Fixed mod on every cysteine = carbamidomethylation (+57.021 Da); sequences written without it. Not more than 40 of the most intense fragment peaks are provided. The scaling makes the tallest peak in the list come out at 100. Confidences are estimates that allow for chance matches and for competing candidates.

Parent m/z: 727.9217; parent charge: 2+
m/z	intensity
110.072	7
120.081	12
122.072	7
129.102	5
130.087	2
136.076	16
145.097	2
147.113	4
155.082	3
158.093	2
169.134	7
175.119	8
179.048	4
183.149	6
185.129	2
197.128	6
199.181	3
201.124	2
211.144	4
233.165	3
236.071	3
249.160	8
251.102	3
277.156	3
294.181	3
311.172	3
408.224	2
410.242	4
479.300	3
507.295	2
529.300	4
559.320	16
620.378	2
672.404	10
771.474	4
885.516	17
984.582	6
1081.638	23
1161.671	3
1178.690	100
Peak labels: y11 = 1178.690; y10 = 1081.638; y8 = 885.516; Y immonium = 136.076; y5 = 559.320; y6 = 672.404; a2 = 249.160; y1 = 175.119; int(PV-CO) = 169.134; y9 = 984.582; int(PV) = 197.128; int(LP-CO) = 183.149; y7 = 771.474; int(PVNV) = 410.242; int(LP) = 211.144; int(PVN) = 311.172; b2 = 277.156; int(PPV) = 294.181; y11-NH3 = 1161.671; int(PPVN) = 408.224; int(SL) = 201.124; y1-NH3 = 158.093; int(PPVNV) = 507.295; int(PPVNVL) = 620.378
Top hit: IYPPVNVLPSLSR
Conf.: 0.99
PTMs: none
Molecular formula: C68H111N17O18
Theoretical neutral mass: 1453.8293 Da
Precursor error: -0.3 ppm
Explained intensity: 79%
Neutral mass: 1453.829 Da
Specificity: one end was not made by the enzyme
Residues whose order the peaks leave open: I1-Y2, P9-S12

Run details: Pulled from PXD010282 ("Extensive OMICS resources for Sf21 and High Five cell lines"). The study covers Spodoptera frugiperda and Trichoplusia ni. Sample details: strain: Sf21; material: cells; extract: tryptic peptides, high pH reversed-phase prefractionated; method: MaxQuant Andromeda peak list, HCD FTMS. Digestion: trypsin. Fragment m/z values are singly charged equivalents where a charge could be assigned, and as recorded otherwise.